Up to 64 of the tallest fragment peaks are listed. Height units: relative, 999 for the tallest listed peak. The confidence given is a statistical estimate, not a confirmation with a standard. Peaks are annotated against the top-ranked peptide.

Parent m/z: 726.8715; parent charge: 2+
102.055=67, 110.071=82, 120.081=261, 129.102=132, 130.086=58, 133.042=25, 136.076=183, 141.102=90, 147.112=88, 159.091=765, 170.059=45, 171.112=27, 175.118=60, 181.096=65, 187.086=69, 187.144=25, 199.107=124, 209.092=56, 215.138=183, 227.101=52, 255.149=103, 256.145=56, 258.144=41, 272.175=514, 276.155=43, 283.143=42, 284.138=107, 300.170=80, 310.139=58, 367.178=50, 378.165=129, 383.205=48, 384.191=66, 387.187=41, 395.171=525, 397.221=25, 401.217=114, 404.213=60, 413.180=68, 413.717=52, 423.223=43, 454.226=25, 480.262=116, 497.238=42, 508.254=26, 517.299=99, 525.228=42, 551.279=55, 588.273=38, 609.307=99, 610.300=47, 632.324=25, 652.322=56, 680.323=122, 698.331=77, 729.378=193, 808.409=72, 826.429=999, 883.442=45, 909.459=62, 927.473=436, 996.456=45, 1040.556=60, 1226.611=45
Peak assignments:
a1	102.055
y1-H2O	129.102
y1-NH3	130.086
y1	147.112
immonium W	159.091
internal IT-CO	187.144
a2	199.107
b2-H2O	209.092
internal IT	215.138
b2	227.101
internal PW-CO	256.145
y2-H2O	258.144
internal WI-CO	272.175
y2	276.155
internal PW	284.138
internal WI	300.170
internal PPD	310.139
internal WIT-H2O	383.205
y3-NH3	387.187
b3-H2O	395.171
internal PWI	397.221
internal WIT	401.217
y3	404.213
b3	413.180
y7(2+)	413.717
internal PPDL	423.223
internal PDLQ	454.226
b4-H2O	508.254
y4	517.299
internal PPDLQ	551.279
b5-H2O	609.307
y5	632.324
internal PPDLQE	680.323
y6	729.378
y7-H2O	808.409
y7	826.429
y8-H2O	909.459
y8	927.473
y9	1040.556
Putative peptide: EPWITPPDLQEK
Probability: 0.99
Other candidates: none close
Modified residues: none
Elemental formula: C67H101N15O21
Calculated monoisotopic mass: 1451.7296 Da
Cleavages seen: 10 of 11
Source protein: Zinc finger protein RFP (TRIM27, P14373)
Residues the ladder does not order: E1-P2

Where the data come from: Sample organism: Homo sapiens. Sample details: run type: fraction series; strain: HCCLM3; material: cells; health: hepatocellular carcinoma; method: Q Exactive, data-dependent LC-MS/MS. Frag. method: HCD.